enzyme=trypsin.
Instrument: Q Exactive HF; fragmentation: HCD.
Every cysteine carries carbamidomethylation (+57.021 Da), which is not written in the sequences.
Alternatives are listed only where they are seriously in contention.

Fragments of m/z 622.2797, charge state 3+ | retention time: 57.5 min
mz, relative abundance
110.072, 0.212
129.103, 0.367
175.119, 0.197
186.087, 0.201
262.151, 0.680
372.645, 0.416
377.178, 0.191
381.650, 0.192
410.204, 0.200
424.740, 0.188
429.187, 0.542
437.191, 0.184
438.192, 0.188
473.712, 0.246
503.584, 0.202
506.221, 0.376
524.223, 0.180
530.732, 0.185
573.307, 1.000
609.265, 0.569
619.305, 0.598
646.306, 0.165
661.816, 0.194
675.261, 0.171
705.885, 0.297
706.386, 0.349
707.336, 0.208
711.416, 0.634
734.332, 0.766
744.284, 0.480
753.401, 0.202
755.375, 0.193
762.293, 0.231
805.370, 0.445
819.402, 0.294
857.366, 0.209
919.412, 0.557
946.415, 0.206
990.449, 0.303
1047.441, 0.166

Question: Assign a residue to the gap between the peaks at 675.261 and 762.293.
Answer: The gap comes to 87.032. The residue that fits is serine (S), residue mass 87.032.

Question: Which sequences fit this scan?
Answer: {"RHS(+79.97)DVSLANADLEDSR": "near certain"}

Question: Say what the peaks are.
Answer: y1+ 175.119; y2+ 262.151; y3+ 377.178; y4+ 506.221; y5+ 619.305; y6+ 734.332; y7+ 805.370; y8+ 919.412; y9+ 990.449; b5+ 675.261; b6+ 762.293; b6++ 381.650; b7++ 438.192; b8+ 946.415; b8++ 473.712; b9++ 530.732; b6-H2O+ 744.284; b6-H2O++ 372.645; b7-H2O+ 857.366; b7-H2O++ 429.187; internal AN 186.087; imm. H 110.072

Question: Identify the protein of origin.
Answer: Regulating synaptic membrane exocytosis protein 2 (RIMS2, Q9UQ26), residues 398 to 413.

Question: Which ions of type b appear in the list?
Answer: b5, b6, b7, b8 and b9.

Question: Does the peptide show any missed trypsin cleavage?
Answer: Missed after R1; count 1.

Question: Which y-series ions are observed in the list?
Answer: y1, y2, y3, y4, y5, y6, y7, y8 and y9.